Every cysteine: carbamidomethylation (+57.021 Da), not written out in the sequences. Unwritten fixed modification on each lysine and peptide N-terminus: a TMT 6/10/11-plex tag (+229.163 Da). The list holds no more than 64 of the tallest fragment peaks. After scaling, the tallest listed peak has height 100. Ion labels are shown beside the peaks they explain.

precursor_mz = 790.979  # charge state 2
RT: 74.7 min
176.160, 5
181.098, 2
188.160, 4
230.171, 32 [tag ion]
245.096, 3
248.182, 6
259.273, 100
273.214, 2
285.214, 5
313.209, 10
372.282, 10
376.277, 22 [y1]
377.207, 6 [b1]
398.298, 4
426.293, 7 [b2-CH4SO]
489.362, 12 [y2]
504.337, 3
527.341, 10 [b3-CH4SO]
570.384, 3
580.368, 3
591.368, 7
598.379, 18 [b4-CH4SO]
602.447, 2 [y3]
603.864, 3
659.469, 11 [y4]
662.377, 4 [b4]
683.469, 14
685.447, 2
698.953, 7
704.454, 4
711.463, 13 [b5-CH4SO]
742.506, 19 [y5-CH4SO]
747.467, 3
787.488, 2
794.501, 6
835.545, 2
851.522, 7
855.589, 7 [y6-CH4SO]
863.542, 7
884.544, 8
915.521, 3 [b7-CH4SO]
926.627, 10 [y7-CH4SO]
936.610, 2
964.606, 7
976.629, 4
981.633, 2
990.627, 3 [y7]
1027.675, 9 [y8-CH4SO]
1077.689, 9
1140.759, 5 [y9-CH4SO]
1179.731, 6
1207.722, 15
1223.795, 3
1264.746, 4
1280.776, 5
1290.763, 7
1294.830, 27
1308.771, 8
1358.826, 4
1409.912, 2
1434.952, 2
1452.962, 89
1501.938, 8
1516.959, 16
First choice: M[+15.9949]ITAIM[+15.9949]GILK
ID confidence: probable, 90%
Molecular formula: C65[13C]8H131N13[15N]2O18S2
Matched intensity: 30%
From protein: Surfactin synthase subunit 1 (srfAA, P27206)
Location: 524-533
Protein's organism: Bacillus subtilis
Order not fixed by the main ion series: I2-T3, I5-M6

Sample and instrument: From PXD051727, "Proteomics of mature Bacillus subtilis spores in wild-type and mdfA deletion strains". Taxon: Bacillus subtilis PY79. Sample details: strain: PY79; material: mature spores; extract: high pH reversed-phase peptide fraction; fraction: 7. Enzyme: trypsin. Measurements were performed with Orbitrap Fusion as the instrument.